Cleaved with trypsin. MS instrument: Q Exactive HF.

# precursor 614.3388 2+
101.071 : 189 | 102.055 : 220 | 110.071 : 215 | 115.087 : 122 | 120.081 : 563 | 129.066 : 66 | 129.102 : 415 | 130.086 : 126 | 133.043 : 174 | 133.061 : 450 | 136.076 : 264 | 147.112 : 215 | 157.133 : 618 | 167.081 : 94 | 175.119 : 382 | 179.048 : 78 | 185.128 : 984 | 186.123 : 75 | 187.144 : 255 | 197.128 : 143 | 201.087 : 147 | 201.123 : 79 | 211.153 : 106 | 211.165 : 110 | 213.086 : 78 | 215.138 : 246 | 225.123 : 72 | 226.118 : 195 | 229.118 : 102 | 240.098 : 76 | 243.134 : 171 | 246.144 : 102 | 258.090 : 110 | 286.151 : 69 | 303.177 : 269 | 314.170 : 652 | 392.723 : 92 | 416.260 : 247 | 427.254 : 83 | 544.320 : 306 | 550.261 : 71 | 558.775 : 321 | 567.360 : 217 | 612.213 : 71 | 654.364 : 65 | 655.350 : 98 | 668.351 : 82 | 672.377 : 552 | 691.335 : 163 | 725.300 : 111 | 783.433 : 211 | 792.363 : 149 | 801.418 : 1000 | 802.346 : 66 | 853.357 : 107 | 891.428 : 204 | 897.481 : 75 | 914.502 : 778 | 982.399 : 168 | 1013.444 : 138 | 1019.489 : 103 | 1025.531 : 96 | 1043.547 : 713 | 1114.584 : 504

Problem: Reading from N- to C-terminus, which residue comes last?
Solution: That is arginine (R).

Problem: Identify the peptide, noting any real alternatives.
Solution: IAELEQQLQR
Certainty: 99%

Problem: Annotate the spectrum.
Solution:
801.418 y(6)
185.128 b(2)
914.502 y(7)
1043.547 y(8)
314.170 b(3)
157.133 a(2)
672.377 y(5)
1114.584 y(9)
175.119 y(1)
544.320 y(4)
303.177 y(2)
416.260 y(3)
215.138 int EL-CO
102.055 immonium E
101.071 immonium Q
243.134 int EL
201.087 int AE
655.350 y(5)-NH3
1025.531 y(8)-H2O
427.254 b(4)
897.481 y(7)-NH3
225.123 int EL-H2O
286.151 y(2)-NH3

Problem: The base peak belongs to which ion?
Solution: m/z 801.418: y(6), the last 6 residues (EQQLQR), charge 1+.

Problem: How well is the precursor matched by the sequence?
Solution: The calculated m/z is 614.3382, so the error is +0.9 ppm.

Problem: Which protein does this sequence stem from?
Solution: Tropomyosin-like (LOC116304630, A0A6P8IVZ2, Actinia tenebrosa), residues 26 to 35.

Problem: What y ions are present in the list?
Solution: y1, y2, y3, y4, y5, y6, y7, y8 and y9.